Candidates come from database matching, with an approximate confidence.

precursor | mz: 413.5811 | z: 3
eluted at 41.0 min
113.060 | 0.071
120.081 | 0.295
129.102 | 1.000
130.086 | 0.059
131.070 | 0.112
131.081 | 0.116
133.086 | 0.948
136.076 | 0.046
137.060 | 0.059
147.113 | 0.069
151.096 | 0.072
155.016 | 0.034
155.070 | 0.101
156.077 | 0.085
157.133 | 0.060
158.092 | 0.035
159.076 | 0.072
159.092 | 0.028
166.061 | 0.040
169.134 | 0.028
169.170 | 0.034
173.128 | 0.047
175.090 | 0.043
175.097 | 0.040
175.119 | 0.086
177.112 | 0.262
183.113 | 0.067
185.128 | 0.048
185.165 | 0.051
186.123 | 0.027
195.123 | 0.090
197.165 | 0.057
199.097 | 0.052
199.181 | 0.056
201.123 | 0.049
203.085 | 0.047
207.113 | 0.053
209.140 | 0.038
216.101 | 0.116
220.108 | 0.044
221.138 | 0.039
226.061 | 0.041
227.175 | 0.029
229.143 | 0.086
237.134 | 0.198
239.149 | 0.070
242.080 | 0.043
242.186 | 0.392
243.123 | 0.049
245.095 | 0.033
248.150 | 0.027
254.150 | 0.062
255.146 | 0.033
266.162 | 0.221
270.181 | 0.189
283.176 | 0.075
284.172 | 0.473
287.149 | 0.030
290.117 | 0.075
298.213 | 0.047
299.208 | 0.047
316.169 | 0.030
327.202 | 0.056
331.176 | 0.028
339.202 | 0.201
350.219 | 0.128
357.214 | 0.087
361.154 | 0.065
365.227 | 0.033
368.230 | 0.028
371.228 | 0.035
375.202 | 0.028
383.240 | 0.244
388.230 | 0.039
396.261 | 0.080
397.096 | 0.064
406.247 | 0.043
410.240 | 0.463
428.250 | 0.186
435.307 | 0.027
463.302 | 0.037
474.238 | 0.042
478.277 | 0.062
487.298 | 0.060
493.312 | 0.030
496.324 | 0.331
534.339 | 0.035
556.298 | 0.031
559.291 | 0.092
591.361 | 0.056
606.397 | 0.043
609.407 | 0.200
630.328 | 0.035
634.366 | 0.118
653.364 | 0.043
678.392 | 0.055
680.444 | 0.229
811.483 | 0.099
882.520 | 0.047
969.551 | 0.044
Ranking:
1. [Carbamidomethyl]-VLSAMAIIVHK	moderate, 75%
Fragment annotation: 147.113 = y1, 284.172 = y2, 383.240 = y3, 496.324 = y4, 609.407 = y5, 680.444 = y6, 811.483 = y7, 406.247 = y7++, 882.520 = y8, 969.551 = y9, 270.181 = b2, 357.214 = b3, 428.250 = b4, 559.291 = b5, 630.328 = b6, 130.086 = y1-NH3, 266.162 = y2-H2O, 365.227 = y3-H2O, 339.202 = b3-H2O, 410.240 = b4-H2O, 129.102 = a1, 242.186 = a2, 131.081 = int. SA-CO, 157.133 = int. AI-CO, 159.076 = int. SA, 173.128 = int. LS-CO, 175.090 = int. AM-CO, 183.113 = int. LS-H2O, 185.128 = int. AI, 199.181 = int. II-CO, 201.123 = int. LS, 203.085 = int. AM, 209.140 = int. VH-CO, 227.175 = int. II, 237.134 = int. VH, 290.117 = int. SAM, 298.213 = int. AII, 316.169 = int. MAI, 350.219 = int. IVH, 361.154 = int. SAMA, 463.302 = int. IIVH

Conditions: Species of origin: Drosophila melanogaster. Cleaved with trypsin. Instrument: Orbitrap Eclipse (fragmentation by HCD).